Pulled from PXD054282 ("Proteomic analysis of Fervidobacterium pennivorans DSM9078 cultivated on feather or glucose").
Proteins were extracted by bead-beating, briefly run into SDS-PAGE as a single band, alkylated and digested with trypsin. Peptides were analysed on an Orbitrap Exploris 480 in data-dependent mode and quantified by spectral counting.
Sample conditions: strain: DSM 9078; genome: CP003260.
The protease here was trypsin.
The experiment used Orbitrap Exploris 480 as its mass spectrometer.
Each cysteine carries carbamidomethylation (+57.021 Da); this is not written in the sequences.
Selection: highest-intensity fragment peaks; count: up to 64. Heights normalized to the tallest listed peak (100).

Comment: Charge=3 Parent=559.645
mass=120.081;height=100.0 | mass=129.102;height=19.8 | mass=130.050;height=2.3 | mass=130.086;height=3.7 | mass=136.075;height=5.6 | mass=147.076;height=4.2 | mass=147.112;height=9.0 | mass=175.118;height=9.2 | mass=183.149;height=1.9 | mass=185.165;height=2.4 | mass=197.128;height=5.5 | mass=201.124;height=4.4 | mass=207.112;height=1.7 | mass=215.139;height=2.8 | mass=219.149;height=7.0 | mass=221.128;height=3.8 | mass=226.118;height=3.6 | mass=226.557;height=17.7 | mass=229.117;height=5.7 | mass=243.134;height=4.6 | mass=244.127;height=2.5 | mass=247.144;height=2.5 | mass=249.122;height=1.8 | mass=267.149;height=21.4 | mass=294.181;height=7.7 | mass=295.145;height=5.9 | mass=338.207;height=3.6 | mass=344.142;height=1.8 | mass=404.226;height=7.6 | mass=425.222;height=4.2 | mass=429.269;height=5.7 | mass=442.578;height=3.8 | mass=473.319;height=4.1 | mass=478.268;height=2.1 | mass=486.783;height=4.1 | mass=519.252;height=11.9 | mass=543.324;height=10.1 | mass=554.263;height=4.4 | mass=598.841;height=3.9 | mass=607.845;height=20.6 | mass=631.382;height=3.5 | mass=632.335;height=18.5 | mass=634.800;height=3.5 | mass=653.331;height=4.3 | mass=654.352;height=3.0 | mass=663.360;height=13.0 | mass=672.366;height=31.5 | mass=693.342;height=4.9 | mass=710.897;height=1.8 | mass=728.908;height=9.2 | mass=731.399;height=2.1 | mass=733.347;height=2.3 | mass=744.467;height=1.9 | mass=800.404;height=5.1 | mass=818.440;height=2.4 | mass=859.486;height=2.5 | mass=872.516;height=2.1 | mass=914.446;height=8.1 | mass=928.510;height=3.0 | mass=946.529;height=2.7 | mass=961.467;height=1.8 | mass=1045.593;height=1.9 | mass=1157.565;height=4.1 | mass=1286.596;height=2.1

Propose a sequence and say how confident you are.
KFLLELDSVLDTQR (almost certain, 99%)

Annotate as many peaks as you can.
m/z 120.081: Imm-F
m/z 632.335: y5
m/z 519.252: y4
m/z 175.118: y1
m/z 404.226: y3
m/z 1157.565: y10-H2O
m/z 631.382: b5
m/z 928.510: b8-H2O
m/z 946.529: b8
m/z 859.486: b7
m/z 818.440: y7
m/z 731.399: y6
m/z 1045.593: b9
m/z 744.467: b6
Probably co-isolated: FFVEDKNFVEMFK/3 at m/z 560.61, with y1 147.112, y2 294.181, b2 295.145, y3 425.222, y4 554.263, y5 653.331, y6 800.404, y7 914.446